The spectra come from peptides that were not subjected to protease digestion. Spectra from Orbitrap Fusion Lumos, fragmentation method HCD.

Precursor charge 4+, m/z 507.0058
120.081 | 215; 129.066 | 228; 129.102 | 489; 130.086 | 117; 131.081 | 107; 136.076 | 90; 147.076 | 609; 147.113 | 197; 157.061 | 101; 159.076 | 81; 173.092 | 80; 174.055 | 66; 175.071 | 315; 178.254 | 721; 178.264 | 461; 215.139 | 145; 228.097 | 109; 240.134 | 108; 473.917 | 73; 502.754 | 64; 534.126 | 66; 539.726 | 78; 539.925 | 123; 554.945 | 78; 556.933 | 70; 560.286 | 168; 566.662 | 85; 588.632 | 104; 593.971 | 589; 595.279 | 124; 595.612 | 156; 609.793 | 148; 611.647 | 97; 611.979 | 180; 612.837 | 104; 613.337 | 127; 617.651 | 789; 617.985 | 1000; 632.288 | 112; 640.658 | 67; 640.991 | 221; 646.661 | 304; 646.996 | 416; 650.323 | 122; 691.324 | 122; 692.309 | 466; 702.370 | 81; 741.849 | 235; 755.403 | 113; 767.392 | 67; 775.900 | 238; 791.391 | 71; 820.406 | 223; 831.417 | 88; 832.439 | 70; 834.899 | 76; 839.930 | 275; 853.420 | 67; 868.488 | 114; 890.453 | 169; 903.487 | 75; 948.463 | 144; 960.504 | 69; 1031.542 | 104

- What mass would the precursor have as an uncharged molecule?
  2023.994 Da, from (m/z − 1.00728) × 4.

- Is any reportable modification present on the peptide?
  None.

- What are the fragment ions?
  * 617.99 = y15+++ iso1
* 617.65 = y15+++
* 147.08 = a2
* 593.97 = y14+++
* 129.10 = y1-H2O
* 692.31 = y6
* 647.00 = y16+++ iso1
* 175.07 = b2
* 646.66 = y16+++
* 839.93 = y13++
* 775.90 = y12++
* 820.41 = y7
* 120.08 = imm. F
* 147.11 = y1
* 890.45 = y14++
* 560.29 = y13+++
* 948.46 = y8
* 130.09 = y1-NH3
* 228.10 = b3-H2O
* 131.08 = int(SA-CO)
* 157.06 = b2-H2O
* 831.42 = y13-NH3++
* 159.08 = int(SA)
* 702.37 = y11++
* 173.09 = int(AT)
* 767.39 = y12-NH3++
* 502.75 = parent-NH3++++

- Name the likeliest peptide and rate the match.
    SSATQFRWIQKGEETEK [99%]

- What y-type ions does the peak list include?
  y1, y6, y7, y8, y11, y12, y13, y14, y15 and y16.

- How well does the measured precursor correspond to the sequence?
  m/z calculated: 507.0064. Resulting error: -1.1 ppm.

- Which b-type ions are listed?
  b2.

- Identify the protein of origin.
  Reelin (RELN, P78509), residues 3201 to 3217.